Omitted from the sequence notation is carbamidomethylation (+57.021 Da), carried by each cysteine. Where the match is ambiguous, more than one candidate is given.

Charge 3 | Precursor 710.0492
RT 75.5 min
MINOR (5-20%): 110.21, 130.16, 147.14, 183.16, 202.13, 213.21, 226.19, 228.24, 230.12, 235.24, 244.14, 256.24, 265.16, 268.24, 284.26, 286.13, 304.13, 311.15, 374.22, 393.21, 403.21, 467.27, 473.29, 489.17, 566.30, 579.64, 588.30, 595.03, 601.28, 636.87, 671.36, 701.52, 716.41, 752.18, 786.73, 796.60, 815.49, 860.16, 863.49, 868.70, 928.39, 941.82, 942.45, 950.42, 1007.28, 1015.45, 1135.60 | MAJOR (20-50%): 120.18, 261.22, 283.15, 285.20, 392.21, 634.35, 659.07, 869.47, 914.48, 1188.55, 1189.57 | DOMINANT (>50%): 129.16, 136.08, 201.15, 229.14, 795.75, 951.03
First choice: VEYFSSVKPDLFKDVINK [almost certain]
Calculated monoisotopic mass: 2127.1252 Da
Error: +0.3 ppm
Matched intensity: 61%
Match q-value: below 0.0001
Precursor neutral mass: 2127.126 Da
What each peak is: y1 = 147.14, y2 = 261.22, y3 = 374.22, y4 = 473.29, y5 = 588.30, y6 = 716.41, y7 = 863.49, y10 = 1188.55, y10++ = 595.03, y11++ = 659.07, y13++ = 752.18, y14++ = 795.75, y15++ = 869.47, y16++ = 950.42, y16+++ = 634.35, y17++ = 1015.45, b2 = 229.14, b3 = 392.21, y1-H2O = 129.16, y2-NH3 = 244.14, y15-H2O++ = 860.16, b10-NH3 = 1135.60, a2 = 201.15, imm F = 120.18, imm Y = 136.08, y10 iso1 = 1189.57

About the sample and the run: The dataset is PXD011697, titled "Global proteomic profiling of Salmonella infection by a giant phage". Organism: Salmonella phage SPN3US. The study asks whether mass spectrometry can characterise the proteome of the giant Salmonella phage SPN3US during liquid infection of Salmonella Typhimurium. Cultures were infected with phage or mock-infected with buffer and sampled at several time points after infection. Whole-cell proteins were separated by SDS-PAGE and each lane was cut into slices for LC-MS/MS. Sample details: material: cells; medium: M9CA medium with glucose. Proteins were cut into peptides with trypsin. Analysis was carried out on Orbitrap Fusion Lumos. Fragment m/z values are accurate only to about 0.5.